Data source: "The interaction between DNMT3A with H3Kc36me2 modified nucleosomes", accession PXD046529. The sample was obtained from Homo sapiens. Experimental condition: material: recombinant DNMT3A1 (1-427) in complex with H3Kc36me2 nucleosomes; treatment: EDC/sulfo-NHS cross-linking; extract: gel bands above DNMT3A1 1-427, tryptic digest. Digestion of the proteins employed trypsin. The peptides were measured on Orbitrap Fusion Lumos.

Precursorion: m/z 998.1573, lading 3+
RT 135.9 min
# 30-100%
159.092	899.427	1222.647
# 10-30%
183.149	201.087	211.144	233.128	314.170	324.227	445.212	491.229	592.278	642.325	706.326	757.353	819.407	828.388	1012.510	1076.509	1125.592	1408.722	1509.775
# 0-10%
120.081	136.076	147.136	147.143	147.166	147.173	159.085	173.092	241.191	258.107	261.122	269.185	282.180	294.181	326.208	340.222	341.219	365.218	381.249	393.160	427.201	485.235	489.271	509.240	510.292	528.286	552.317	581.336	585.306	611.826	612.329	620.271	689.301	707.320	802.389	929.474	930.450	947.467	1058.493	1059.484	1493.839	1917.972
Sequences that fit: {"(+42.01)-SALMFNLQEPYFTWPLIAADGGYAFK": "70%"}
Measured neutral mass: 2991.450 Da
Fragment matches:
294.181 → y2
365.218 → y3
528.286 → y4
585.306 → y5
642.325 → y6
757.353 → y7
828.388 → y8
899.427 → y9
1012.510 → y10
1125.592 → y11
1222.647 → y12
611.826 → y12^2+
1408.722 → y13
1509.775 → y14
201.087 → b2
314.170 → b3
445.212 → b4
592.278 → b5
706.326 → b6
819.407 → b7
947.467 → b8
1076.509 → b9
427.201 → b4-18
689.301 → b6-17
1058.493 → b9-18
1059.484 → b9-17
173.092 → a2
183.149 → internal PL-28
211.144 → internal PL
233.128 → internal PY-28
258.107 → internal QE
261.122 → internal PY
324.227 → internal PLI
393.160 → internal MFN
485.235 → internal NLQE
509.240 → internal PYFT
120.081 → imm. F
136.076 → imm. Y
159.092 → imm. W
612.329 → y12^2+ isotope